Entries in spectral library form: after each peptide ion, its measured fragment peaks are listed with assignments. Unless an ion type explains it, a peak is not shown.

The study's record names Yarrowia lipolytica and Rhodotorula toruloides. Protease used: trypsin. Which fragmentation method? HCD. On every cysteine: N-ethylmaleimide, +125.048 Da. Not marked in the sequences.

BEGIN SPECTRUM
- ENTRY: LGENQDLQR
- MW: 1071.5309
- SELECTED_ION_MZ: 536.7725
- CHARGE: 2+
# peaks
peak(143.117, 7.8) <a2>; peak(159.076, 4.7) <int GE-CO>; peak(171.112, 32.3) <b2>; peak(175.118, 35.2) <y1>; peak(187.070, 9.6) <int GE>; peak(226.082, 6.7) <int EN-H2O>; peak(243.107, 4.0) <int NQ>; peak(244.092, 4.8) <int EN>; peak(272.162, 5.8) <a3>; peak(286.151, 6.5) <y2-NH3>
peak(300.154, 14.6) <b3>; peak(301.114, 4.3) <int GEN>; peak(303.177, 31.0) <y2>; peak(387.198, 9.0) <y6++>; peak(414.198, 12.2) <b4>; peak(416.261, 35.3) <y3>; peak(451.719, 6.5) <y7++>; peak(471.224, 8.1) <y8-H2O++>; peak(471.716, 7.7) <y8-NH3++>; peak(480.229, 11.5) <y8++>
peak(514.262, 9.3) <y4-NH3>; peak(525.233, 6.1) <b5-NH3>; peak(527.766, 13.4) <precursor-H2O++>; peak(528.260, 24.2) <precursor-NH3++>; peak(531.288, 59.4) <y4>; peak(542.256, 4.8) <b5>; peak(640.259, 4.3) <b6-NH3>; peak(642.320, 9.3) <y5-NH3>; peak(657.284, 6.1) <b6>; peak(659.347, 37.1) <y5>
peak(756.366, 13.0) <y6-NH3>; peak(773.390, 70.0) <y6>; peak(884.415, 5.4) <y7-H2O>; peak(885.408, 6.7) <y7-NH3>; peak(902.432, 30.0) <y7>; peak(941.447, 5.5) <y8-H2O>; peak(942.427, 15.7) <y8-NH3>; peak(959.453, 100.0) <y8>
END SPECTRUM
How sure: very strong, 99%

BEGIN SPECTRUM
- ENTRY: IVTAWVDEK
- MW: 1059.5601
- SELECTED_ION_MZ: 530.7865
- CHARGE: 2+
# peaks
peak(129.102, 1.6) <y1-H2O>; peak(145.096, 1.9) <int TA-CO>; peak(147.112, 1.5) <y1>; peak(159.091, 2.0) <imm W>; peak(173.091, 2.0) <int TA>; peak(173.127, 6.0) <int VT-CO>; peak(185.164, 52.2) <a2>; peak(201.122, 4.7) <int VT>; peak(213.158, 22.5) <b2>; peak(258.144, 2.2) <y2-H2O>
peak(276.154, 6.8) <y2>; peak(296.196, 2.2) <b3-H2O>; peak(314.207, 2.5) <b3>; peak(359.170, 3.5) <int TAW>; peak(367.232, 2.9) <b4-H2O>; peak(391.181, 6.5) <y3>; peak(401.181, 1.2) <int WVD>; peak(424.711, 1.3) <y7++>; peak(458.240, 1.5) <int VTAW>; peak(465.239, 5.1) <y8-H2O++>
peak(490.250, 6.6) <y4>; peak(521.780, 9.9) <precursor-H2O++>; peak(676.329, 16.0) <y5>; peak(747.365, 11.4) <y6>; peak(848.413, 100.0) <y7>; peak(929.475, 2.0) <y8-H2O>; peak(947.480, 11.9) <y8>
END SPECTRUM
How sure: very strong, 99%